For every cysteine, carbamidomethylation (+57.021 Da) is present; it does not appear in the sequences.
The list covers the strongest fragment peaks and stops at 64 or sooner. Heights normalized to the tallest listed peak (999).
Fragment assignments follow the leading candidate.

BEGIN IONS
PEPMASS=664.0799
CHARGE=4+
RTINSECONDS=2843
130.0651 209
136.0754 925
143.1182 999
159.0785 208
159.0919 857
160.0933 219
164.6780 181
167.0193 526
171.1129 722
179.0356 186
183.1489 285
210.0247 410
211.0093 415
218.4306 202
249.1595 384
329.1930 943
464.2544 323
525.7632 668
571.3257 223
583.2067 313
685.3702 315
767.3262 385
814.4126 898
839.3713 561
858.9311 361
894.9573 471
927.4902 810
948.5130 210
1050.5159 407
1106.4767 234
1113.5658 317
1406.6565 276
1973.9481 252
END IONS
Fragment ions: 329.1930 is y3 +PGR; 571.3257 is y5 +NK; 685.3702 is y6 +N; 814.4126 is y7 +E; 927.4902 is y8 +L; 464.2544 is y8 2+; 1113.5658 is y9 +W; 858.9311 is y14 2+; 171.1129 is b2 +VA; 143.1182 is a2; 136.0754 is imm(Y); 159.0919 is imm(W); 160.0933 is imm(W) iso1
Proposed sequence: VADTDGGHLAPLEYTWLENNKPGR (probable)
Modified residues: none; Calculated monoisotopic mass: 2652.2932 Da; Precursor error: -1.0 ppm; Bond coverage: 8 of 23; Order taken from the database: V1-A2, D3-A10, P11-T15, N20-K21, P22-R24

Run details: Proteins were cut into peptides with trypsin. Spectra were recorded on Q Exactive using HCD fragmentation.